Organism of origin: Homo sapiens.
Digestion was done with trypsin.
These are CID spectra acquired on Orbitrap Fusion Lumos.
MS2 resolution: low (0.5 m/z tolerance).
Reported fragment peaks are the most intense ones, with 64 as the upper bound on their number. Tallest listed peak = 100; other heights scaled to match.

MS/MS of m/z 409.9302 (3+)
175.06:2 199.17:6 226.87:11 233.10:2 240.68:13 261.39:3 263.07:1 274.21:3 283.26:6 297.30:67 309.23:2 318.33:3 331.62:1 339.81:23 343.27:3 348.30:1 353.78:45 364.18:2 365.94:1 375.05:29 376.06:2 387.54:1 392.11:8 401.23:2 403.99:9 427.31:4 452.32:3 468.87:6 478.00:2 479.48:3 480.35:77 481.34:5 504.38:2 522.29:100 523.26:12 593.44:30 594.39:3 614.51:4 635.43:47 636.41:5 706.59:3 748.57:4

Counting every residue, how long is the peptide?
8 residues long.

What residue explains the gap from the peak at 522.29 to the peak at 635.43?
Subtraction gives 113.14, which matches the residue mass of leucine or isoleucine (L/I) (113.08).

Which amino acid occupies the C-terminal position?
Arginine (R)

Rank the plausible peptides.
[TMT6plex]-LHLLFTVR
Estimated confidence: 99%

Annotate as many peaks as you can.
| m/z | ion |
|---|---|
| 240.68 | b2(2+) |
| 274.21 | y2 |
| 297.30 | b3(2+) |
| 309.23 | y5-H2O(2+) |
| 318.33 | y5(2+) |
| 343.27 | b1 |
| 353.78 | b4(2+) |
| 375.05 | y6(2+) |
| 403.99 | prec-H2O(3+) |
| 427.31 | b5(2+) |
| 452.32 | a2 |
| 468.87 | b6-H2O(2+) |
| 478.00 | b6(2+) |
| 480.35 | b2 |
| 481.34 | b2 isotope |
| 522.29 | y4 |
| 523.26 | y4 isotope |
| 593.44 | b3 |
| 594.39 | b3 isotope |
| 635.43 | y5 |
| 636.41 | y5 isotope |
| 706.59 | b4 |
| 748.57 | y6 |

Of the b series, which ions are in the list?
b1, b2, b3, b4, b5 and b6.

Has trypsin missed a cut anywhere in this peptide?
No site was missed.

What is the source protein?
Peroxisomal coenzyme A diphosphatase NUDT7 (NUDT7, P0C024), residues 53 to 60.

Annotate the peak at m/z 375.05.
What appears at m/z 375.05 is y6(2+), namely the last 6 residues (LLFTVR), charge 2+.